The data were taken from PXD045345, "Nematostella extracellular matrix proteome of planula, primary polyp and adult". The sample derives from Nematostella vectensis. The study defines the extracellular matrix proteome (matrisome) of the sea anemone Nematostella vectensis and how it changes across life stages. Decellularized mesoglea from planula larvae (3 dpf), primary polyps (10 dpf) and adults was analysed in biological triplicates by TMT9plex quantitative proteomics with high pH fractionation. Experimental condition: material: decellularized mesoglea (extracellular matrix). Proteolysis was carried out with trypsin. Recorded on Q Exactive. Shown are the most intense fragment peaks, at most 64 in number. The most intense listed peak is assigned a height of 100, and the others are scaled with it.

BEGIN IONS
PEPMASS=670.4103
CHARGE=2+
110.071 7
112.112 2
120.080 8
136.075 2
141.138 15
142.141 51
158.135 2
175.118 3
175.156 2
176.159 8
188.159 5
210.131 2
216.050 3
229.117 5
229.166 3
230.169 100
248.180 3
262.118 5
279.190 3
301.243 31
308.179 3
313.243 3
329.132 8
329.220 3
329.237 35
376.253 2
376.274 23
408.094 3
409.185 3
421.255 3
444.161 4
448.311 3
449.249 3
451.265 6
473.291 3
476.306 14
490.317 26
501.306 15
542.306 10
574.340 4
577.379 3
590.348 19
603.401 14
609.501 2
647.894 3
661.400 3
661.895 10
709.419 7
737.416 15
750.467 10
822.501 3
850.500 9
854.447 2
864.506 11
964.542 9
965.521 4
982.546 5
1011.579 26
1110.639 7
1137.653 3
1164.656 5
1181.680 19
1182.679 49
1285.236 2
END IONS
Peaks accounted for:
Imm-F	120.080
intact tag	230.169
a1	301.243
b1	329.237
y1	376.274
int FNF	409.185
a2	448.311
y2-NH3	473.291
b2	476.306
y2	490.317
b3	590.348
y3	603.401
parent-H2O²⁺	661.400
parent-NH3²⁺	661.895
a4	709.419
b4	737.416
y4	750.467
a5	822.501
b5	850.500
y5	864.506
b6	964.542
y6	1011.579
Rank 1: (+229.16)-VFNFLNK(+229.16) (99%)
Mods: a TMT 6/10/11-plex tag on the N-terminus and a TMT 6/10/11-plex tag on K7 | Molecular formula: C59[13C]8H104N12[15N]2O14 | Calculated mass: 1338.8066 Da | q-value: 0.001 | Neutral mass: 1338.806 Da | Order not shown by the fragments: none